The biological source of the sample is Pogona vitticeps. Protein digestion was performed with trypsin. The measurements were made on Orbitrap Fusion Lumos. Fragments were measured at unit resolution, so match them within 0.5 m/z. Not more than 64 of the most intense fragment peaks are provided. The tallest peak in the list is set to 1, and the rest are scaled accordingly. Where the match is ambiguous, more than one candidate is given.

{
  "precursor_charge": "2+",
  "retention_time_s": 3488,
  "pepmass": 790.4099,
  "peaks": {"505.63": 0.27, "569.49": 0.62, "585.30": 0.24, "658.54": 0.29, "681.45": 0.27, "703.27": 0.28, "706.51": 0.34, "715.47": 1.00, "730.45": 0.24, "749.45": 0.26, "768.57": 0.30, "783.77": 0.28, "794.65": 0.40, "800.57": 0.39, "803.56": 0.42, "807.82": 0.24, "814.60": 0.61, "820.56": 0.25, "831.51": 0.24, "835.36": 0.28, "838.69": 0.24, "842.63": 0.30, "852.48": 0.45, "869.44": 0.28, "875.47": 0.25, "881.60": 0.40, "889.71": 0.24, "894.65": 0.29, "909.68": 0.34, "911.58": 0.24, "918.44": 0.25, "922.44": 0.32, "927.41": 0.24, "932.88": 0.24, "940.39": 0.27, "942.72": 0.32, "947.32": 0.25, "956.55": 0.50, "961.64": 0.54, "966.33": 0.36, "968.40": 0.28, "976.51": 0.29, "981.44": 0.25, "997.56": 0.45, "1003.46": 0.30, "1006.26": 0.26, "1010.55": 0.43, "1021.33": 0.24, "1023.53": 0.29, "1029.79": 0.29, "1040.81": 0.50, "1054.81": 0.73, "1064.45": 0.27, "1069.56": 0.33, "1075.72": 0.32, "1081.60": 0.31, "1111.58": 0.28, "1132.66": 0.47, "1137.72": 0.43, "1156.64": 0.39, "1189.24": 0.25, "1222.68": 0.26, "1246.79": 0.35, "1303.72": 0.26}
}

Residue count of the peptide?
Peptide length = 15 residues.

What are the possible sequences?
GFENGNFVGPTILSK
Posterior probability: 0.98

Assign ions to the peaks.
658.54,y6
715.47,y7
814.60,y8
961.64,y9
1075.72,y10
1132.66,y11
1246.79,y12
922.44,b9

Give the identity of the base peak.
It is y7 at m/z 715.47: the last 7 residues (GPTILSK), charge 1+.

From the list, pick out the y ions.
y6, y7, y8, y9, y10, y11 and y12.